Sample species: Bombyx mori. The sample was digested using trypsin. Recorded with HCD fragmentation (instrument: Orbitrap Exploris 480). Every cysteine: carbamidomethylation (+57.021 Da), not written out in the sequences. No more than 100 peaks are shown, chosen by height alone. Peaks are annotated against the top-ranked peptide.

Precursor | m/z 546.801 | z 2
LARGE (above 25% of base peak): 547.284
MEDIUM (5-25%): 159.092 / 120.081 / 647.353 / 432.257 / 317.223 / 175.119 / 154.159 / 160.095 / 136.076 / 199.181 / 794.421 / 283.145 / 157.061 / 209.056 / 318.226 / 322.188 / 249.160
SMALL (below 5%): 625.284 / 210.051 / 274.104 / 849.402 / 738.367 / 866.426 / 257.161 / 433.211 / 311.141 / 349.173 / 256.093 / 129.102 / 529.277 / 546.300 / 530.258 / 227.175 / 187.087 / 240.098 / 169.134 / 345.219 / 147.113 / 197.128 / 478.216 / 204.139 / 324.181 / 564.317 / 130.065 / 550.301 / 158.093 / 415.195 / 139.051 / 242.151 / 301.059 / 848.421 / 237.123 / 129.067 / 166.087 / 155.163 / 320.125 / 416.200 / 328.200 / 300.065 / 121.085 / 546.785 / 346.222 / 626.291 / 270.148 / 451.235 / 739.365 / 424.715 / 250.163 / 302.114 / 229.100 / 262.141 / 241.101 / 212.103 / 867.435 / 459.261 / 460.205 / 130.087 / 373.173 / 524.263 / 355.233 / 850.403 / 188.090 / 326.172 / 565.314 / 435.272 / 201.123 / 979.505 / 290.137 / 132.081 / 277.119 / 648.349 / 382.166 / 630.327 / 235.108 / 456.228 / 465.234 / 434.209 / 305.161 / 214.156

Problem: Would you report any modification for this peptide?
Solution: No reportable modification.

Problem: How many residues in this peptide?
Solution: 9 residues long.

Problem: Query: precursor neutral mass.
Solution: That works out to 1091.587 Da: (m/z − 1.00728) × 2.

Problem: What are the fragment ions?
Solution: immonium F = 120.081 | immonium F M+1 = 121.085 | y1-18 = 129.102 | y1-17 = 130.087 | y1 = 147.113 | a2 = 199.181 | b2 = 227.175 | y2 = 262.141 | y3 = 349.173 | b3 = 355.233 | y7-18^2+ = 424.715 | y4-18 = 460.205 | y4 = 478.216 | y5 = 625.284 | y5 M+1 = 626.291 | y6 = 738.367 | y6 M+1 = 739.365 | y7-18 = 848.421 | y7-17 = 849.402 | y7-17 M+1 = 850.403 | y7 = 866.426 | y7 M+1 = 867.435 | y8 = 979.505

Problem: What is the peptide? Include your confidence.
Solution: LLQLFESDK, probability 99%

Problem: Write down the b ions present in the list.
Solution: b2 and b3.

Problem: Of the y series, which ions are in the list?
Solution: y1, y2, y3, y4, y5, y6, y7 and y8.

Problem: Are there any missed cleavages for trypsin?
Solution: Zero.

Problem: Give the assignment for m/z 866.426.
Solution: That's y7 at m/z 866.426, in other words the last 7 residues (QLFESDK), charge 1+.